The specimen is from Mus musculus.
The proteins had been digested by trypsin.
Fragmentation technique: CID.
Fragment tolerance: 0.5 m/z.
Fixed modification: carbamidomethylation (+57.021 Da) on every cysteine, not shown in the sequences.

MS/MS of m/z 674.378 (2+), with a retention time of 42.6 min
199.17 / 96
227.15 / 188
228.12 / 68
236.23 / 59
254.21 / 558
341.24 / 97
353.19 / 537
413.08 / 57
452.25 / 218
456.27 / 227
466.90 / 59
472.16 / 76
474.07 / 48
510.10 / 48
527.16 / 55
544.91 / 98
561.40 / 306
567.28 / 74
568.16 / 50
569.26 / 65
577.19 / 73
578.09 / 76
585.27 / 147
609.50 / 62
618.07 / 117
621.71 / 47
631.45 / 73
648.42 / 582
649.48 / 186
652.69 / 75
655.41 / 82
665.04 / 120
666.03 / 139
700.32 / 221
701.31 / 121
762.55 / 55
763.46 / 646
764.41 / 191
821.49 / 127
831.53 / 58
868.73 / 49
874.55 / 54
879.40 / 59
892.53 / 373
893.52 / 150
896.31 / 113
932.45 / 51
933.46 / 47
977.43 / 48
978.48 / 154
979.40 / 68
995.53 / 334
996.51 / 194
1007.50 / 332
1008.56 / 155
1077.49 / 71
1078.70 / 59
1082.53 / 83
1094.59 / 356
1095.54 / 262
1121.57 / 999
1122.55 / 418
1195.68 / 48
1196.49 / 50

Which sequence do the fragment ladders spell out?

For precursor m/z 674.378 and charge 2+: neutral mass 1346.741 Da.

y ions in order from the C-terminus, measured from water plus a proton (19.018):
y? 254.21: +235.19 = unidentified residues
y? 353.19: +98.98 = V
y? 452.25: +99.06 = V
y? 648.42: +196.17 = a mass that would fit P + V
y? 763.46: +115.04 = D
y? 892.53: +129.07 = E
y? 1007.50: +114.97 = D
y? 1121.57: +114.07 = N
The last y ion falls 226.18 short of MH+, which corresponds to a mass that would fit E + P, or L/I + L/I

Start at 1.007 (a proton) and follow the b series from the N-terminus:
b2 227.15: +226.14 = a mass that would fit E + P, or L/I + L/I
b3 341.24: +114.09 = N
b4 456.27: +115.03 = D
b5 585.27: +129.00 = E
b6 700.32: +115.05 = D
b8 896.31: +195.99 = a mass that would fit P + V
b9 995.53: +99.22 = V
b10 1094.59: +99.06 = V
b11 1195.68: +101.09 = T
What remains between the final b ion and the whole peptide (MH+, less water)? 134.06 = unidentified residues

From these steps alone: <gap 226.14>NDED<gap 195.99>VVT<gap 134.06>.

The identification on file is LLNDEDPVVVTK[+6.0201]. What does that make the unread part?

226.14 = LL (calculated 226.168)
195.99 = PV (calculated 196.121)
134.06 = K[+6.0201] (calculated 134.115)
Peptide mass: 1346.739 Da (calculated).

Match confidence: confident
Interpreted peaks:
199.17 → a2
227.15 → b2
236.23 → y2-H2O
254.21 → y2
341.24 → b3
353.19 → y3
452.25 → y4
456.27 → b4
561.40 → y10++
567.28 → b5-H2O
585.27 → b5
618.07 → y11++
631.45 → y6-NH3
648.42 → y6
649.48 → y6 M+1
700.32 → b6
701.31 → b6 M+1
763.46 → y7
764.41 → y7 M+1
874.55 → y8-H2O
879.40 → b8-NH3
892.53 → y8
893.52 → y8 M+1
896.31 → b8
977.43 → b9-H2O
978.48 → b9-NH3
979.40 → b9-NH3 M+1
995.53 → b9
996.51 → b9 M+1
1007.50 → y9
1008.56 → y9 M+1
1077.49 → b10-NH3
1094.59 → b10
1095.54 → b10 M+1
1121.57 → y10
1122.55 → y10 M+1
1195.68 → b11